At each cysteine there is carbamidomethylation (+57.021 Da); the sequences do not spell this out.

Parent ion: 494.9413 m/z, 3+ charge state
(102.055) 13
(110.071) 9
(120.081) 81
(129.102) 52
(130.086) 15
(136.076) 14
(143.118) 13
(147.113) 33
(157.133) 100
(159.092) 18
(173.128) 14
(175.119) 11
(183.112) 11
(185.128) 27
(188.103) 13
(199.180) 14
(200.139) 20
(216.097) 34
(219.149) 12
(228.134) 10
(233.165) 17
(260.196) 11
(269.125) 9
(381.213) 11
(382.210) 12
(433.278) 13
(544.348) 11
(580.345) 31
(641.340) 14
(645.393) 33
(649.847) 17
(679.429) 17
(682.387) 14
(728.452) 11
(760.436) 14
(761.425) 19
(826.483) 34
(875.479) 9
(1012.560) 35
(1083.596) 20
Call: ALNTAWFVFGTKK
How sure: 99%
Elemental formula: C72H107N17O17
Theoretical neutral mass: 1481.8031 Da
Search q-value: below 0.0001
Measured neutral mass: 1481.802 Da
Order taken from the database: A1-L2, N3-T4, F7-V8, G10-K12
Assignments: 147.113 (y1), 433.278 (y4), 580.345 (y5), 826.483 (y7), 1012.560 (y8), 1083.596 (y9), 649.847 (y11++), 185.128 (b2), 129.102 (y1-H2O), 130.086 (y1-NH3), 641.340 (y11-NH3++), 382.210 (b4-H2O), 157.133 (a2), 188.103 (NT-CO internal), 200.139 (LN-CO internal), 216.097 (NT internal), 228.134 (LN internal), 120.081 (immonium F), 159.092 (immonium W)

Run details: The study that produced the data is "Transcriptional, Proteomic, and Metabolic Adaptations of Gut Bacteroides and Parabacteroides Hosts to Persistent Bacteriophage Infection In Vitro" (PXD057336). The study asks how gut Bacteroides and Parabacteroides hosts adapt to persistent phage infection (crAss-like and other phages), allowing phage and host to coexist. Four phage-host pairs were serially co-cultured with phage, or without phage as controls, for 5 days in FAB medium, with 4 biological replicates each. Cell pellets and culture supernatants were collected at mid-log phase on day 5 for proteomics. Digestion: trypsin. Fragmentation: HCD; instrument: Orbitrap Exploris 480.